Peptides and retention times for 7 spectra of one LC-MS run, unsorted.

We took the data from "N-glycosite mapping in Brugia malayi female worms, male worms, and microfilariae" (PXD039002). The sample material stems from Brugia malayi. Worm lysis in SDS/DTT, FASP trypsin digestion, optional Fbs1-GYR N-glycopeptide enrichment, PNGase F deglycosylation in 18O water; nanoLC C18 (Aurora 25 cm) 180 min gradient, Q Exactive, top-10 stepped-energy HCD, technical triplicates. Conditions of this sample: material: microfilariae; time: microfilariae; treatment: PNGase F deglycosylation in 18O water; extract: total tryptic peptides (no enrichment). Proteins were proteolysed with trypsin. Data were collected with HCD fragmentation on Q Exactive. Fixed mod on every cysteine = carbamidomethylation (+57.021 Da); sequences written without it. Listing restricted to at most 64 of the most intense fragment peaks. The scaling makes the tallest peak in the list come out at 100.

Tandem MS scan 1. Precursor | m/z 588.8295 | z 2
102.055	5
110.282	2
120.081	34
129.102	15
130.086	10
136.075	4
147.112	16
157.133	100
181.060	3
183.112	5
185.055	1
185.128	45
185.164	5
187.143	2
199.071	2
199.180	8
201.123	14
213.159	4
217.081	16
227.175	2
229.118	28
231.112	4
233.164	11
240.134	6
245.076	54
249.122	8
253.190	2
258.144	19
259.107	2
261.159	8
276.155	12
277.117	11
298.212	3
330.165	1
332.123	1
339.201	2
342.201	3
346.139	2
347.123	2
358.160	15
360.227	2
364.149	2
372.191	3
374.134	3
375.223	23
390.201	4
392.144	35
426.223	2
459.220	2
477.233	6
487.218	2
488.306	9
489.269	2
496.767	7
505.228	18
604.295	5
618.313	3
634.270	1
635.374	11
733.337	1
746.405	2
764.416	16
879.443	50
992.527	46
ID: ALIDEFIVEK
P(correct): 0.99
Peak assignments: 102.06 = Imm-E; 120.08 = Imm-F; 129.10 = y1-H2O; 130.09 = y1-NH3; 147.11 = y1; 157.13 = a2; 185.13 = b2; 185.16 = int(IV-CO); 199.18 = int(LI-CO); 201.12 = int(ID-CO); 213.16 = int(IV); 217.08 = int(DE-CO); 227.18 = int(LI); 229.12 = int(ID); 233.16 = int(FI-CO); 245.08 = int(DE); 249.12 = int(EF-CO); 258.14 = y2-H2O; 259.11 = int(EF-H2O); 261.16 = int(FI); 276.16 = y2; 277.12 = int(EF); 298.21 = b3; 342.20 = int(LID); 358.16 = int(IDE); 360.23 = int(FIV); 372.19 = int(EFI-H2O); 374.13 = int(DEF-H2O); 375.22 = y3; 390.20 = int(EFI); 392.14 = int(DEF); 488.31 = y4; 489.27 = int(EFIV); 496.77 = y8++; 505.23 = int(IDEF); 635.37 = y5; 746.41 = y6-H2O; 764.42 = y6; 879.44 = y7; 992.53 = y8
Elution time: 87.5 minutes

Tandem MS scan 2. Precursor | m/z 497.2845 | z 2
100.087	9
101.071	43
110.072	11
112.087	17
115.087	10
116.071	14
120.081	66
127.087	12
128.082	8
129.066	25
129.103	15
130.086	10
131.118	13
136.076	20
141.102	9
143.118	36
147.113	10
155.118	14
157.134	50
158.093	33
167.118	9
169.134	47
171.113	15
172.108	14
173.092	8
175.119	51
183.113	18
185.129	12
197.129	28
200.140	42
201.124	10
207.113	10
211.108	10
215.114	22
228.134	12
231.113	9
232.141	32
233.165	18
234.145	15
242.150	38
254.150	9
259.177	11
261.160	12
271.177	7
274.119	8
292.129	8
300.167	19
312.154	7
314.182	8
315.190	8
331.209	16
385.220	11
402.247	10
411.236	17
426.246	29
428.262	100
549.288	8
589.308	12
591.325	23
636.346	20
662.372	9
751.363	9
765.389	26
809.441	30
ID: AIFLESVSK
P(correct): 0.98
Peak assignments: 120.08 = Imm-F; 129.10 = y1-H2O; 130.09 = y1-NH3; 147.11 = y1; 157.13 = a2; 167.12 = b2-H2O; 185.13 = b2; 234.15 = y2; 549.29 = y5; 662.37 = y6; 809.44 = y7
Elution time: 58.2 minutes

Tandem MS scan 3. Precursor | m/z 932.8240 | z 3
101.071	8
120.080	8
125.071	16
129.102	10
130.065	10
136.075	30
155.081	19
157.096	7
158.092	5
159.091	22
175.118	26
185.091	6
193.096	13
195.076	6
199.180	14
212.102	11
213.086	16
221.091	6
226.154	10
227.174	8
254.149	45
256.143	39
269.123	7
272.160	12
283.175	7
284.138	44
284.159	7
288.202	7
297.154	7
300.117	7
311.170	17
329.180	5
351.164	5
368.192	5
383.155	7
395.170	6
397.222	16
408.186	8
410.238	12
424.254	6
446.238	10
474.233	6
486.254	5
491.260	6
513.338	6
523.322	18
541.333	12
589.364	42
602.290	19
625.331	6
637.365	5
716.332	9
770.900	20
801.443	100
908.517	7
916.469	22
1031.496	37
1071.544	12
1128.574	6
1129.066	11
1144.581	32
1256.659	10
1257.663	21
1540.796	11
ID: GTIIGVNPGVGYQPWLLDDPDSTLIR
P(correct): 0.99
Peak assignments: 101.07 = Imm-Q; 129.10 = int(GV-CO); 136.08 = Imm-Y; 155.08 = int(PG); 157.10 = int(GV); 158.09 = y1-NH3; 159.09 = Imm-W; 175.12 = y1; 185.09 = int(DP-CO); 193.10 = int(GY-CO); 199.18 = int(II-CO); 212.10 = int(NP); 213.09 = int(DP); 221.09 = int(GY); 227.17 = int(II); 254.15 = b3-H2O; 256.14 = int(PW-CO); 269.12 = int(NPG); 272.16 = b3; 284.14 = int(PW); 288.20 = y2; 300.12 = int(PDS); 311.17 = int(VNP); 368.19 = int(GVNP); 397.22 = int(PWL); 424.25 = b5-H2O; 474.23 = int(PGVGY); 513.34 = a6; 523.32 = b6-H2O; 541.33 = b6; 589.36 = y5; 602.29 = int(PGVGYQ); 625.33 = int(PWLLD); 637.37 = b7-H2O; 770.90 = y13++; 801.44 = y7; 908.52 = b10; 916.47 = y8; 1031.50 = y9; 1071.54 = y19++; 1128.57 = y20++; 1129.07 = y20++ iso1; 1144.58 = y10; 1256.66 = b13; 1257.66 = y11; 1540.80 = y13
Elution time: 134.2 minutes

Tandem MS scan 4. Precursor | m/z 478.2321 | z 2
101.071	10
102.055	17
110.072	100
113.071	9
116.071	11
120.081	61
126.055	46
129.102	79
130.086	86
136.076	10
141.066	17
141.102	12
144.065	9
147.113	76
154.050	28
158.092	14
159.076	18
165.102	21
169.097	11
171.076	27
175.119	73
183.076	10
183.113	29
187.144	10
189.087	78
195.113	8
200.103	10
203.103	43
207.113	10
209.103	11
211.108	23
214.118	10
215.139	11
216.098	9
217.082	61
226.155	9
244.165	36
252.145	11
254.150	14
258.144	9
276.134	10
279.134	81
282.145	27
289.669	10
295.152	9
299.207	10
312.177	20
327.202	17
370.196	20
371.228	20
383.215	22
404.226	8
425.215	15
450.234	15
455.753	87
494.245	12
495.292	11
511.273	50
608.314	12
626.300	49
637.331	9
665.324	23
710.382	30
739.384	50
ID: SELDQAHR
P(correct): 0.99
Peak assignments: 101.07 = Imm-Q; 102.06 = Imm-E; 110.07 = Imm-H; 158.09 = y1-NH3; 175.12 = y1; 189.09 = a2; 217.08 = b2; 295.15 = y2-NH3; 312.18 = y2; 370.20 = y6++; 383.22 = y3; 494.25 = y4-NH3; 511.27 = y4; 626.30 = y5; 739.38 = y6
Elution time: 21.8 minutes

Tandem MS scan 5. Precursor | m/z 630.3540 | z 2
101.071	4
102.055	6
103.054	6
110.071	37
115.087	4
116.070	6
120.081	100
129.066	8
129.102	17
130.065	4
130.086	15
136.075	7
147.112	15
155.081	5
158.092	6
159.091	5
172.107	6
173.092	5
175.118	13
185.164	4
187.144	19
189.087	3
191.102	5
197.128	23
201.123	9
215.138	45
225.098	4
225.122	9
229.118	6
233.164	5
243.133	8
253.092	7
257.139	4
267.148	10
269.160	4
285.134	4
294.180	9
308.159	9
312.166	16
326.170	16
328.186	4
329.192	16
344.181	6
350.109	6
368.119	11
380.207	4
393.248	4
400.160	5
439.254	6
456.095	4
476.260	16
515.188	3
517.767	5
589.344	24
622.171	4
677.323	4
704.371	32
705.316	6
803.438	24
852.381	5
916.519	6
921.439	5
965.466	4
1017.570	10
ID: EITLVDIFPGR
P(correct): 0.99
Peak assignments: 102.06 = a1; 120.08 = Imm-F; 155.08 = int(PG); 158.09 = y1-NH3; 175.12 = y1; 201.12 = int(DI-CO); 215.14 = a2; 225.12 = b2-H2O; 229.12 = int(DI); 243.13 = b2; 312.17 = y3-NH3; 326.17 = b3-H2O; 328.19 = int(LVD); 329.19 = y3; 344.18 = b3; 439.25 = b4-H2O; 476.26 = y4; 589.34 = y5; 704.37 = y6; 803.44 = y7; 916.52 = y8; 1017.57 = y9
Elution time: 101.4 minutes

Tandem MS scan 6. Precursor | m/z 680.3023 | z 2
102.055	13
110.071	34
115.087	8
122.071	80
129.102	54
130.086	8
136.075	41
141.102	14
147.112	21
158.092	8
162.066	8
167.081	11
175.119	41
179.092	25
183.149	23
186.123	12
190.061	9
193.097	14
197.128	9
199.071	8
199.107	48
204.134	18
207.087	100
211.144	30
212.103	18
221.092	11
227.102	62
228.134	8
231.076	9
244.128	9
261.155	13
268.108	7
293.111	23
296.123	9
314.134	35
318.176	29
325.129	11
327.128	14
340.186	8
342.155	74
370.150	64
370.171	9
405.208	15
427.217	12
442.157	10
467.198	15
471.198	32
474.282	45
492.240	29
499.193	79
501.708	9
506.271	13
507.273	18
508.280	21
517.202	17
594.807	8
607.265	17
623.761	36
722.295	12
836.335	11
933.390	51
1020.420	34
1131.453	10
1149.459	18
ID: LPESPNDDSSGGGK
P(correct): 0.99
Peak assignments: 102.06 = Imm-E; 129.10 = y1-H2O; 130.09 = y1-NH3; 147.11 = y1; 183.15 = a2; 186.12 = y2-H2O; 204.13 = y2; 211.14 = b2; 244.13 = y3-NH3; 261.16 = y3; 296.12 = int(PES-H2O); 314.13 = int(PES); 318.18 = y4; 327.13 = int(PND); 340.19 = b3; 405.21 = y5; 427.22 = b4; 442.16 = int(PNDD); 467.20 = y10++; 492.24 = y6; 501.71 = y11-H2O++; 607.27 = y7; 623.76 = y13++; 722.30 = y8; 836.34 = y9; 933.39 = y10; 1020.42 = y11; 1131.45 = y12-H2O; 1149.46 = y12
Elution time: 28.6 minutes

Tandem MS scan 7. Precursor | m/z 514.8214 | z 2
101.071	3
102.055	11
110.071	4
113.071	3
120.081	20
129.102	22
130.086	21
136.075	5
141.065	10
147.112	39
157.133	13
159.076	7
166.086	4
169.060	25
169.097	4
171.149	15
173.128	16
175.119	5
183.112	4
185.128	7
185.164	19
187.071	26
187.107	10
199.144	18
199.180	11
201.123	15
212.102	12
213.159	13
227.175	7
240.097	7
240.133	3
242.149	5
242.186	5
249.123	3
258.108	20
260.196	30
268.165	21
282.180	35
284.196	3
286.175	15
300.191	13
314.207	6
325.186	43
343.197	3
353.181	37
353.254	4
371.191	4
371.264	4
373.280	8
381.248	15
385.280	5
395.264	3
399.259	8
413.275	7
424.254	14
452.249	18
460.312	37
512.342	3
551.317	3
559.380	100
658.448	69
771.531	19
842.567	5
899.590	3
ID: EGALVVSLIK
P(correct): 0.99
Peak assignments: 102.06 = a1; 129.10 = y1-H2O; 130.09 = y1-NH3; 147.11 = y1; 157.13 = int(AL-CO); 159.08 = a2; 169.06 = b2-H2O; 169.10 = int(VS-H2O); 171.15 = int(VV-CO); 173.13 = int(SL-CO); 183.11 = int(SL-H2O); 185.13 = int(AL); 185.16 = int(LV-CO); 187.07 = b2; 187.11 = int(VS); 199.14 = int(VV); 199.18 = int(LI-CO); 201.12 = int(SL); 213.16 = int(LV); 227.18 = int(LI); 240.10 = b3-H2O; 242.15 = int(GAL); 242.19 = y2-H2O; 258.11 = b3; 260.20 = y2; 268.17 = int(VVS-H2O); 282.18 = int(VSL-H2O); 284.20 = int(ALV); 286.18 = int(VVS); 300.19 = int(VSL); 314.21 = int(SLI); 343.20 = a4; 353.18 = b4-H2O; 371.19 = b4; 373.28 = y3; 399.26 = int(LVVS); 413.28 = y8-NH3++; 452.25 = b5-H2O; 460.31 = y4; 551.32 = b6-H2O; 559.38 = y5; 658.45 = y6; 771.53 = y7; 842.57 = y8; 899.59 = y9
Elution time: 74.3 minutes